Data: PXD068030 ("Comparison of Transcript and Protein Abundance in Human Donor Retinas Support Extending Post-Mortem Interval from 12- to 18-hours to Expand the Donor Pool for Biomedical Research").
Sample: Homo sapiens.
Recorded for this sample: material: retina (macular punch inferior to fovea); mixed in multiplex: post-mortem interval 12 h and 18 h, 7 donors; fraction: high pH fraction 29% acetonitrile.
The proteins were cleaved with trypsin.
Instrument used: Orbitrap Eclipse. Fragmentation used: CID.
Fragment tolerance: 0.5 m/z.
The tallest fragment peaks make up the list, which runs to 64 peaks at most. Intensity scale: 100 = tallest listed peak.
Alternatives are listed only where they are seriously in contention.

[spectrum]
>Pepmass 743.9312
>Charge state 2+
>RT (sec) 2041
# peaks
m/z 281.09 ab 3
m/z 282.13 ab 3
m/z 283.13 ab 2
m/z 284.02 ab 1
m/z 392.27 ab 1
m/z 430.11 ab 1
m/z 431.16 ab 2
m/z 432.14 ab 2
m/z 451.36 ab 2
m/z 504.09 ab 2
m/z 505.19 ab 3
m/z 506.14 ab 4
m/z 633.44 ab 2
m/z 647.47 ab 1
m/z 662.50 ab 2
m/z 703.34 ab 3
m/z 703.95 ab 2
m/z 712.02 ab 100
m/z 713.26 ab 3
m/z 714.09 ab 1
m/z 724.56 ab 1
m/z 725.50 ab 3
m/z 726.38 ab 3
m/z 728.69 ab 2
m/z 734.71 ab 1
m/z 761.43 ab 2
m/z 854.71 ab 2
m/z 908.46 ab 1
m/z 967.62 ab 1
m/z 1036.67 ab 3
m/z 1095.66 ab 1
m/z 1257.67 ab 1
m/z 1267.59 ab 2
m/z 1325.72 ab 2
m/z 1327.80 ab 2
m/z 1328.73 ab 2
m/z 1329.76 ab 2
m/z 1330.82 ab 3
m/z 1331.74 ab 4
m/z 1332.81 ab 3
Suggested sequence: [TMTpro]-SQLQM[Oxidation]QK[TMTpro] - 90%
Modified residues: a TMTpro tag on the N-terminus, oxidation on M5 and a TMTpro tag on K7
Chemical formula: C51[13C]14H113N13[15N]4O19S
Theoretical neutral mass: 1485.8470 Da
Backbone bonds with an ion: 3 of 6
Taxon: Homo sapiens
Observed mass: 1485.848 Da
Identified fragments:
| m/z | ion |
|---|---|
| 451.36 | y1 |
| 726.38 | y3 |
| 633.44 | b3 |
| 1036.67 | b6 |